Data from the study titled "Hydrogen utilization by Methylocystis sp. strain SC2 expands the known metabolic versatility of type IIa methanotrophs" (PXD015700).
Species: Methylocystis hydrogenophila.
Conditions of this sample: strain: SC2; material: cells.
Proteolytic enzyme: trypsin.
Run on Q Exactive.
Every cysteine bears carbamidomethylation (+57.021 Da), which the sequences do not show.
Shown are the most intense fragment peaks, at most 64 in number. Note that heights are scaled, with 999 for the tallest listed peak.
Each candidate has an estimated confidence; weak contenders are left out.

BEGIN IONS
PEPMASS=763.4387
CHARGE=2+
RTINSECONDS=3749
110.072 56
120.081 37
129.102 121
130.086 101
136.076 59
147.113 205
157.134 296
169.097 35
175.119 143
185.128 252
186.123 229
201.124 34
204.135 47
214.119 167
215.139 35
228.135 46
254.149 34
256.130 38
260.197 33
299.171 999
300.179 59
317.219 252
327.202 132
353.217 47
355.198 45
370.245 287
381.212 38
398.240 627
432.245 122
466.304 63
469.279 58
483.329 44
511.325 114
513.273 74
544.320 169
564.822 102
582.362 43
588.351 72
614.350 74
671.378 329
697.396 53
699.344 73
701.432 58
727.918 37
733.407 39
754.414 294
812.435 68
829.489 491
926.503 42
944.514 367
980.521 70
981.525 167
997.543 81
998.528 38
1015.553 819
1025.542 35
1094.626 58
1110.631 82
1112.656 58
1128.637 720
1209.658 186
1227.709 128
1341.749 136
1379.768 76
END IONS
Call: AINVLADGAIRDGIK - almost certain, 99%
Precursor mass error: +0.3 ppm; Matched intensity: 84%; Backbone bonds with an ion: 14 of 14; From protein: Glutaredoxin (grxD, A0ABX6EJC5); Residues: 50-64; Observed mass: 1524.863 Da; Order not fixed by the main ion series: none
Peak labels:
- y1 +K, 147.11
- y2 +I, 260.20
- y3 +G, 317.22
- y4 +D, 432.25
- y5 +R, 588.35
- y6 +I, 701.43
- y8 +GA, 829.49
- y9 +D, 944.51
- y10 +A, 1015.55
- y11 +L, 1128.64
- y11++, 564.82
- y12 +V, 1227.71
- y12++, 614.35
- y13 +N, 1341.75
- y13++, 671.38
- y14++ +I, 727.92
- b2 +AI, 185.13
- b3 +N, 299.17
- b4 +V, 398.24
- b5 +L, 511.33
- b6 +A, 582.36
- b8 +DG, 754.41
- b11 +AIR, 1094.63
- b12 +D, 1209.66
- b14 +GI, 1379.77
- y1-H2O, 129.10
- y1-NH3, 130.09
- y9-H2O, 926.50
- y10-H2O, 997.54
- y10-NH3, 998.53
- y11-H2O, 1110.63
- b4-NH3, 381.21
- a2, 157.13
- a4, 370.25
- a5, 483.33
- internal NV-CO, 186.12
- internal NV, 214.12
- internal IN, 228.14
- internal INV, 327.20